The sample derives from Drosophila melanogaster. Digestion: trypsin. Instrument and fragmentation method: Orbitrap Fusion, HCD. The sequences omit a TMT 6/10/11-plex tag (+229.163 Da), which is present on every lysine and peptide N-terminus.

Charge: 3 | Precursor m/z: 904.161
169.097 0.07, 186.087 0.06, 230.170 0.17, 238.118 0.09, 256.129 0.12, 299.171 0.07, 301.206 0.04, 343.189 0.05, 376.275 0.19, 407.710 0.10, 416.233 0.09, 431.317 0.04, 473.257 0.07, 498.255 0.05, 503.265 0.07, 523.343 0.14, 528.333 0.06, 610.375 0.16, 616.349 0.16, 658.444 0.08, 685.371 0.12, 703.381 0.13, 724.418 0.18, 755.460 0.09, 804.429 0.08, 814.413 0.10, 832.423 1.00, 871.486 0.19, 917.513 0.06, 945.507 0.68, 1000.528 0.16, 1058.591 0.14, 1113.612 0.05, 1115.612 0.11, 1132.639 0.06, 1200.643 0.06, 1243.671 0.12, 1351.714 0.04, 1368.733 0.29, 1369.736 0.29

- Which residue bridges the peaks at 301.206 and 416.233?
  The interval measures 115.027 and matches aspartate (D), residue mass 115.027.

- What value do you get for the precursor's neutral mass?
  The neutral mass is 2709.461 Da, from (m/z − 1.00728) × 3.

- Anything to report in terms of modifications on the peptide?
  Modifications to report: none.

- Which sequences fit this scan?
  ADSLSEIIGQVPASIEFNSFK 99%

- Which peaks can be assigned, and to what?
  169.097 internal PA | 186.087 internal GQ | 230.170 whole tag | 238.118 internal PAS-H2O | 256.129 internal PAS | 299.171 internal IGQ | 301.206 b1 | 376.275 y1 | 416.233 b2 | 498.255 internal PASIE | 503.265 b3 | 523.343 y2 | 610.375 y3 | 616.349 b4 | 685.371 b5-H2O | 703.381 b5 | 724.418 y4 | 804.429 a6 | 814.413 b6-H2O | 832.423 b6 | 871.486 y5 | 917.513 a7 | 945.507 b7 | 1000.528 y6 | 1058.591 b8 | 1113.612 y7 | 1115.612 b9 | 1200.643 y8 | 1243.671 b10 | 1351.714 y10-NH3 | 1368.733 y10 | 1369.736 y10 M+1

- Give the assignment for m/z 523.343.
  mz=523.343; ion=y2; description=the last 2 residues (FK), charge 1+